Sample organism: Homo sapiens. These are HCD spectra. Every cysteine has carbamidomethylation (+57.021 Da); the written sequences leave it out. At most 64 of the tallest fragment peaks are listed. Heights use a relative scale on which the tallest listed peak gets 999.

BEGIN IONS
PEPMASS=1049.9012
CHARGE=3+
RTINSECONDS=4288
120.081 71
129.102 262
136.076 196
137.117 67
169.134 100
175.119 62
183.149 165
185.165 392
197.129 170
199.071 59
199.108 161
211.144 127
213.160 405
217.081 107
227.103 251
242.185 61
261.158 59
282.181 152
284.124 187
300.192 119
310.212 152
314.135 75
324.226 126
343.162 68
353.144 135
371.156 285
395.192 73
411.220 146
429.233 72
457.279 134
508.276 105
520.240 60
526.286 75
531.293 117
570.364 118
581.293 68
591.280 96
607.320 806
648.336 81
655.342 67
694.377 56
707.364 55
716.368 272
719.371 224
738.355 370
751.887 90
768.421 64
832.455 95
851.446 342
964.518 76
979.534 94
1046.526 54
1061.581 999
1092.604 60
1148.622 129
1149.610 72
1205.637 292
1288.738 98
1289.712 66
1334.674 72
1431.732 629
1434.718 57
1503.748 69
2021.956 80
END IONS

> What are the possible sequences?
- VLSEPVLFLKPSTAYAPEGSPILMPAYTR, probability 99%

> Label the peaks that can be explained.
120.081: imm. F | 136.076: imm. Y | 169.134: internal-PV-CO | 175.119: y1 | 183.149: internal-PI-CO | 185.165: a2 | 197.129: internal-PV | 199.071: internal-SE-H2O | 199.108: internal-EP-CO | 211.144: internal-PI | 213.160: b2 | 217.081: internal-SE | 227.103: internal-EP | 242.185: internal-LK | 261.158: internal-LF | 282.181: b3-H2O | 284.124: internal-PEG | 300.192: b3 | 310.212: internal-PVL | 314.135: internal-SEP | 324.226: internal-PIL | 371.156: internal-PEGS | 411.220: b4-H2O | 429.233: b4 | 457.279: internal-PVLF | 508.276: b5-H2O | 520.240: internal-PSTAY | 526.286: b5 | 531.293: y9++ | 570.364: internal-PVLFL | 581.293: internal-PEGSPI | 591.280: internal-PSTAYA | 607.320: y5 | 707.364: y13-H2O++ | 716.368: y13++ | 738.355: y6 | 751.887: y14++ | 851.446: y7 | 964.518: y8 | 1061.581: y9 | 1148.622: y10 | 1205.637: y11 | 1334.674: y12 | 1431.732: y13